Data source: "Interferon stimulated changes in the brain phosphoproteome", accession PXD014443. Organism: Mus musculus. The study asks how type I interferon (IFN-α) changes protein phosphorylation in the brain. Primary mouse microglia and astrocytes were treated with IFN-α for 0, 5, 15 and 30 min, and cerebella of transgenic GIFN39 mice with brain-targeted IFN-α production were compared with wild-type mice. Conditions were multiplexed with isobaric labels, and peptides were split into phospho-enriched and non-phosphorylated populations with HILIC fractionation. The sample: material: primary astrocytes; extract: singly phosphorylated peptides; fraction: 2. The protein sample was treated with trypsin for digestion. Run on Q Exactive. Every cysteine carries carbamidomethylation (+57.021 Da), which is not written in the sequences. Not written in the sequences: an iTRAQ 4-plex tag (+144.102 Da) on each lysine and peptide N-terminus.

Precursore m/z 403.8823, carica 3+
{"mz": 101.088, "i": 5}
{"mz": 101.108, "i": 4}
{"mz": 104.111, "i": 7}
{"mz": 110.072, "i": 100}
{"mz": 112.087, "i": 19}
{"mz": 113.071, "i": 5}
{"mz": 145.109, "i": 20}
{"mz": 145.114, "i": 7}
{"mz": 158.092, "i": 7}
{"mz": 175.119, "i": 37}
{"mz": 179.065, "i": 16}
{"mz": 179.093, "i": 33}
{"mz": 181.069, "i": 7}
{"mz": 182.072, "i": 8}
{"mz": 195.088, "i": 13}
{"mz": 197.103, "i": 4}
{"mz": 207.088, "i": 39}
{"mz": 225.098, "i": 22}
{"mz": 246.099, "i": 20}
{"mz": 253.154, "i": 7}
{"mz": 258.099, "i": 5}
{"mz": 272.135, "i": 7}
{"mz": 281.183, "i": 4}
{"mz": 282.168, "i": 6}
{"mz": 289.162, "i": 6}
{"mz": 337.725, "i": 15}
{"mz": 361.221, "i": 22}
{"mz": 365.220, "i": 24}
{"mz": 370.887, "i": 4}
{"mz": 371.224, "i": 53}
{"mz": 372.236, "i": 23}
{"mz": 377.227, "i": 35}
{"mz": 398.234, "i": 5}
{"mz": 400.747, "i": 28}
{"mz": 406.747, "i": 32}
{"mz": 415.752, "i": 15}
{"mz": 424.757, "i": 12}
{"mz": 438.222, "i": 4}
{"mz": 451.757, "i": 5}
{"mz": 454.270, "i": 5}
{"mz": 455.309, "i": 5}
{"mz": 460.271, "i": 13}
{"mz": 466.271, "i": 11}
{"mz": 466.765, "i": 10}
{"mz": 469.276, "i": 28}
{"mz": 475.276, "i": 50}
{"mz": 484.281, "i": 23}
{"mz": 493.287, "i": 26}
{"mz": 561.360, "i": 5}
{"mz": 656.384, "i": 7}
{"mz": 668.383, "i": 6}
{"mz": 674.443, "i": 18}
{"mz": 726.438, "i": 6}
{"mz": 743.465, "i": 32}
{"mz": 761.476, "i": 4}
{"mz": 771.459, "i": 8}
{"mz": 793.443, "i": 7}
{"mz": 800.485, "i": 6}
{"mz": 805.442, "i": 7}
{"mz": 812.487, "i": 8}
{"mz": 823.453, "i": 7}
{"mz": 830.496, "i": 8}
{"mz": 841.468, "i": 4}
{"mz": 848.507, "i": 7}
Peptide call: HSS[Phospho]LKNR
Match probability: 95%
PTMs: phosphorylation on S3; Calculated mass: 1208.6271 Da; Intensity explained: 41%; Cleavages seen: 5 of 6
Ion assignments: y1+ +R 175.119, y2+ +N 289.162, y3+ +K 561.360, y3++ 281.183, y4+ +L 674.443, y4++ 337.725, b1+ +H 282.168, y1-NH3+ 158.092, y2-NH3+ 272.135, y5-H3PO4+ 743.465, y5-H3PO4++ 372.236, y6-H3PO4+ 830.496, y6-H3PO4++ 415.752, b3-H3PO4+ 438.222, b6-H3PO4++ 469.276, prec-H3PO4+++ 371.224, immonium H 110.072, immonium R-NH3 112.087, cleaved tag 145.109